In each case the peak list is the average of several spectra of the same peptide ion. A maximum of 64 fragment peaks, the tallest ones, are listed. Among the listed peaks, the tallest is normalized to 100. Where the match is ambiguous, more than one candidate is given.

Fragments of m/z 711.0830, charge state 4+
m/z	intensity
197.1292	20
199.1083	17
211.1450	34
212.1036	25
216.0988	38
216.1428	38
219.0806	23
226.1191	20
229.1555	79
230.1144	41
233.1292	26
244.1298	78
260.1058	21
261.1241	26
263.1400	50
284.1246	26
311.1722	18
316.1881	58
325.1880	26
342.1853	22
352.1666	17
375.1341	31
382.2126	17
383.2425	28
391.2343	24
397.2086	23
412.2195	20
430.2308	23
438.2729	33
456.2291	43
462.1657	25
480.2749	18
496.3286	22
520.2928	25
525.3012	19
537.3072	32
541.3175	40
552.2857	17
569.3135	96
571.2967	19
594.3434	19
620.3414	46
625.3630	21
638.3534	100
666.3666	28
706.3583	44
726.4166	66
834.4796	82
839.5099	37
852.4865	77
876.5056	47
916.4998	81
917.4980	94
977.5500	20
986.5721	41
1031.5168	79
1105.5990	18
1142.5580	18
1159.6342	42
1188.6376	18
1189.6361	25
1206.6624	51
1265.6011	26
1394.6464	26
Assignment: TINTLNDTGSMEAVC[+305.0682]FLTELHVK
Estimated confidence: 0.90
Elemental formula: C119H193N31O43S3
Calculated monoisotopic mass: 2840.3031 Da
From protein: Cytosol aminopeptidase (pepA, P68767)
Position in protein: 96-118
Taxon: Escherichia coli
Residues the ladder does not order: T1-T4, L5-V14, H21-K23
What each peak is:
  197.1292 b2-H2O
  229.1555 y2-NH3
  311.1722 b3-H2O
  383.2425 y3
  412.2195 b4-H2O
  430.2308 b4
  496.3286 y4
  525.3012 b5-H2O
  625.3630 y5
  726.4166 y6
  839.5099 y7
  986.5721 y8
  1394.6464 y9

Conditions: Source organism: Escherichia coli. Fragmented using HCD.